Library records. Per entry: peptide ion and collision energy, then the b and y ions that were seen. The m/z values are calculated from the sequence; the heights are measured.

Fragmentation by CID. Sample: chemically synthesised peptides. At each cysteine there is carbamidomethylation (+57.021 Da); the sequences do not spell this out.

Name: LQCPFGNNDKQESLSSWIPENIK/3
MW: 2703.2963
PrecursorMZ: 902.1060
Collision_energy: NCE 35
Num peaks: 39
374.2398 4 y3
402.1806 9 b3
499.2333 3 b4
503.2824 1 y4
600.3351 100 y5
646.3018 4 b5
651.7984 3 b11^2
701.8643 1 y12^2
703.3232 3 b6
713.4192 32 y6
716.3197 6 b12^2
759.8357 8 b13^2
765.8936 1 y13^2
816.3777 12 b14^2
817.3661 16 b7
829.9410 4 y14^2
859.8938 9 b15^2
887.4545 3 y15^2
931.4091 3 b8
944.4760 4 y16^2
986.5306 30 y8
996.4495 18 b17^2
1001.4974 3 y17^2
1030.0082 5 y18^2
1046.4360 4 b9
1052.9915 47 b18^2
1073.5626 36 y9
1103.5424 3 y19^2
1152.0687 83 y20^2
1166.0392 5 b20^2
1174.5310 5 b10
1186.6466 8 y10
1223.0607 12 b21^2
1232.0841 68 y21^2
1273.6787 8 y11
1279.6027 5 b22^2
1302.5896 3 b11
1402.7213 3 y12
1431.6321 1 b12

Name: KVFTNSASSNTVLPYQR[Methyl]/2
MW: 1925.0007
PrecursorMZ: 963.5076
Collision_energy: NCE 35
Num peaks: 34
476.2867 1 b4
480.2565 3 y3
546.2958 5 y9^2
577.3093 100 y4
590.3297 5 b5
618.8146 3 b12^2
677.3617 2 b6
690.3933 50 y5
723.8830 3 b14^2
748.3988 9 b7
776.3917 2 y14^2
789.4617 16 y6
805.4147 2 b15^2
835.4308 4 b8
849.9259 5 y15^2
869.4440 2 b16^2
890.5094 14 y7
899.4601 26 y16^2
922.4629 25 b9
1004.5524 18 y8
1036.5059 5 b10
1091.5844 26 y9
1137.5535 4 b11
1178.6165 44 y10
1236.6219 33 b12
1249.6536 20 y11
1336.6855 24 y12
1349.7059 77 b13
1446.7587 2 b14
1450.7285 18 y13
1551.7761 15 y14
1698.8446 8 y15
1737.8806 7 b16
1797.9130 2 y16

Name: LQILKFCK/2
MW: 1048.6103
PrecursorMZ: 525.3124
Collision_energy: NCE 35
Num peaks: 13
242.1499 48 b2
307.1435 5 y2
355.2340 19 b3
404.7411 8 y6^2
454.2119 21 y3
468.3181 17 b4
582.3068 18 y4
596.4130 1 b5
695.3909 45 y5
743.4814 4 b6
808.4750 100 y6
903.5121 6 b7
936.5335 1 y7

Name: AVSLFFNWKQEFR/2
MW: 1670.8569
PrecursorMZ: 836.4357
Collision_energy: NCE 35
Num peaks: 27
258.1448 3 b3
322.1874 27 y2
371.2289 3 b4
451.2299 11 y3
504.2565 2 y7^2
518.2973 5 b5
547.2951 1 b9^2
577.7907 14 y8^2
579.2885 46 y4
651.3250 20 y9^2
665.3657 4 b6
675.8457 3 b11^2
707.3835 51 y5
751.3830 100 y11^2
779.4086 9 b7
800.9172 8 y12^2
893.4628 32 y6
965.4880 11 b8
1007.5057 52 y7
1093.5829 5 b9
1154.5741 71 y8
1221.6415 8 b10
1301.6426 38 y9
1350.6841 21 b11
1414.7267 2 y10
1497.7526 7 b12
1501.7587 6 y11

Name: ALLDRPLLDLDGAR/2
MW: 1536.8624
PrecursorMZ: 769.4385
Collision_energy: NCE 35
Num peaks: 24
303.1775 61 y3
413.2395 1 b4
418.2045 2 y4
446.7844 1 b8^2
485.2718 1 y9^2
531.2885 67 y5
563.3224 76 y10^2
569.3406 15 b5
618.3533 2 b11^2
620.8359 2 y11^2
646.3155 9 y6
677.3779 4 y12^2
682.3826 3 b13^2
733.9199 3 y13^2
759.3995 7 y7
779.4774 2 b7
872.4836 2 y8
892.5615 7 b8
969.5364 43 y9
1007.5884 100 b9
1120.6725 4 b10
1235.6995 95 b11
1292.7208 2 b12
1363.7579 7 b13

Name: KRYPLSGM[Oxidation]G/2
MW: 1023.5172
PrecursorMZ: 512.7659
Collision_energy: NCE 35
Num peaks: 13
223.0747 22 y2
280.0962 22 y3
285.2033 33 b2
367.1282 33 y4
401.7321 11 b7^2
448.2667 33 b3
475.2498 100 b8^2
577.2650 33 y6
658.4035 78 b5
740.3284 44 y7
745.4355 22 b6
802.4570 22 b7
896.4294 22 y8

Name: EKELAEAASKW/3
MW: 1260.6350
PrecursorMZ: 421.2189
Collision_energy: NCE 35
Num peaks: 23
129.5760 10 b2^2
205.0972 22 y1
210.6157 1 y3^2
246.1343 22 y4^2
281.6528 77 y5^2
286.1579 1 b5^2
333.1921 11 y2
346.1741 23 y6^2
350.6792 9 b6^2
381.6927 7 y7^2
386.1978 15 b7^2
387.1874 2 b3
420.2242 2 y3
421.7163 2 b8^2
438.2347 1 y8^2
465.2324 2 b9^2
491.2613 100 y4
529.2798 7 b10^2
562.2984 58 y5
566.8035 7 y10^2
571.3086 4 b5
691.3409 5 y6
700.3512 7 b6

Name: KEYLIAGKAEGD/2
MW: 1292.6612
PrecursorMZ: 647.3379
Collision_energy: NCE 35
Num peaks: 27
258.1448 26 b2
320.1089 3 y3
359.7103 2 b6^2
380.6954 2 y8^2
388.2211 5 b7^2
391.1460 10 y4
421.2082 16 b3
437.2375 1 y9^2
452.2686 1 b8^2
487.7871 6 b9^2
518.7691 7 y10^2
519.2409 26 y5
534.2922 42 b4
552.3084 64 b10^2
576.2624 100 y6
580.8192 33 b11^2
583.2904 5 y11^2
718.4134 57 b6
760.3835 76 y8
775.4349 11 b7
873.4677 36 y9
903.5298 37 b8
974.5670 18 b9
1036.5310 61 y10
1103.6095 6 b10
1160.6310 1 b11
1165.5735 47 y11